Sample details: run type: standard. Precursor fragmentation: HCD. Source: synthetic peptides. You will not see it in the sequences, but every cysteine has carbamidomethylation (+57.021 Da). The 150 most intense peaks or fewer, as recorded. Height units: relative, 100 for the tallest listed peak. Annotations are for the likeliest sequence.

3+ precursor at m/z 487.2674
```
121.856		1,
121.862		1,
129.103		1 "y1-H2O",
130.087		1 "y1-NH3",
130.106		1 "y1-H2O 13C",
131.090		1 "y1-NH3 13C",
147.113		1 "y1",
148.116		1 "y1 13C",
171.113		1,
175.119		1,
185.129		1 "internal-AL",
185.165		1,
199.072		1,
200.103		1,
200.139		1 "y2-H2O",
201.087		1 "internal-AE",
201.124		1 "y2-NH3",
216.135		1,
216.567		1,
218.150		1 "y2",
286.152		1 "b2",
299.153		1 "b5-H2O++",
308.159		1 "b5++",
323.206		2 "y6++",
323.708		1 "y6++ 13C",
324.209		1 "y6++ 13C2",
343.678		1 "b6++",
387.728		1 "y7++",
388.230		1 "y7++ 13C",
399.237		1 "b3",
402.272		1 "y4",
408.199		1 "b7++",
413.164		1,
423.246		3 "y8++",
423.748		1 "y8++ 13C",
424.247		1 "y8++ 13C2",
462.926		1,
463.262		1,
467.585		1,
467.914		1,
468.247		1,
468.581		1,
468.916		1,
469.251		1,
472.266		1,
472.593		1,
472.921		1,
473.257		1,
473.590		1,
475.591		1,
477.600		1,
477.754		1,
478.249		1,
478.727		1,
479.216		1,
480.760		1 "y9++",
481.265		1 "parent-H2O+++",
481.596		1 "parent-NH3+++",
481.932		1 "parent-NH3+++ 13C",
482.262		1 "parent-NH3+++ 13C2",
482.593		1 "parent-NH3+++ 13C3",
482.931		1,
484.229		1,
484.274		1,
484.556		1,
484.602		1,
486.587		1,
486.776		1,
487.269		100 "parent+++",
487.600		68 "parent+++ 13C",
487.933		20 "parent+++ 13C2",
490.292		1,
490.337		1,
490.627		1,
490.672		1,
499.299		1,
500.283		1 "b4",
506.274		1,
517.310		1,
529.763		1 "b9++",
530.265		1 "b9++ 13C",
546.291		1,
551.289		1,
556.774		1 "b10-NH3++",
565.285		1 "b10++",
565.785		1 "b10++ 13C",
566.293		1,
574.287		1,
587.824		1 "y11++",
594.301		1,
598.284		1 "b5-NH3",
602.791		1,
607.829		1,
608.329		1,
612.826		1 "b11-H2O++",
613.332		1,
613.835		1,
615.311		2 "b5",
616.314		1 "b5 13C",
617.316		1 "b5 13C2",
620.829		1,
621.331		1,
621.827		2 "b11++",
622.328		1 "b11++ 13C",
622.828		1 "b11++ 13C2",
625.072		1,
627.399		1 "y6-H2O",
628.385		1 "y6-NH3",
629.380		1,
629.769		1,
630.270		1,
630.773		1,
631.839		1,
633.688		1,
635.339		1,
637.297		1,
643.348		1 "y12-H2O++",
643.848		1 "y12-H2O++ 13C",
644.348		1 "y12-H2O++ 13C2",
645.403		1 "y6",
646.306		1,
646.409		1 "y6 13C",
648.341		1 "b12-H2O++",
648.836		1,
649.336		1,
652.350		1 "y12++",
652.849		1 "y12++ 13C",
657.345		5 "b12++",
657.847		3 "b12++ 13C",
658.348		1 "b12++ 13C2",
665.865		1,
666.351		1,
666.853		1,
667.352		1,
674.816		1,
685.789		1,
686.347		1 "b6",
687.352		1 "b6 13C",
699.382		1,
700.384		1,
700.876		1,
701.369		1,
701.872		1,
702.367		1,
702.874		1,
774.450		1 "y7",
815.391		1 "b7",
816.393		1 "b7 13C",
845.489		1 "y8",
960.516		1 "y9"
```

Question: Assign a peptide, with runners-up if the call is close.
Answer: RELTDAESRALAK
Est. probability: 0.99

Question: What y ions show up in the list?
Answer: y1, y2, y4, y6, y7, y8, y9, y11 and y12.

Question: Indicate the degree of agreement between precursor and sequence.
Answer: Error in ppm: +0.9 (calculated m/z 487.2670).